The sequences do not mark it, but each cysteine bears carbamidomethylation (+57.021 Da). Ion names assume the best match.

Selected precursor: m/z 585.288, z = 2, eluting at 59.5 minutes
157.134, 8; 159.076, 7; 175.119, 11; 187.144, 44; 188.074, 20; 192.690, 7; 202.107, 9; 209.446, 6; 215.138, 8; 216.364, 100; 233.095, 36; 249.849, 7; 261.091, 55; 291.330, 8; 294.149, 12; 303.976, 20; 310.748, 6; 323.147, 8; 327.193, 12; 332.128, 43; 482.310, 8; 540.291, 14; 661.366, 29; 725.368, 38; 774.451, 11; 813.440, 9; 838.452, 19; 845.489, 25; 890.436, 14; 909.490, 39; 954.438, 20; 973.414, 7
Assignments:
| m/z | ion |
|---|---|
| 294.149 | y2 |
| 540.291 | y4 |
| 725.368 | y6 |
| 838.452 | y7 |
| 909.490 | y8 |
| 261.091 | b2 |
| 332.128 | b3 |
| 661.366 | y6-CH4SO |
| 774.451 | y7-CH4SO |
| 845.489 | y8-CH4SO |
| 233.095 | a2 |
Peptide candidates: {"MEALGQFVM[+15.9949]K": "almost certain"}
Share of listed intensity explained: 49% | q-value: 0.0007 | Protein match: Guanine nucleotide-binding protein subunit beta-5b (gnb5b, Q6PBY0) | Protein positions: 87-96

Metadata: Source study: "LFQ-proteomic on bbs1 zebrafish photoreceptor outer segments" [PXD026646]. Sampled organism(s): Danio rerio. Cleaved with trypsin. Note that the data were acquired on Q Exactive HF with HCD fragmentation.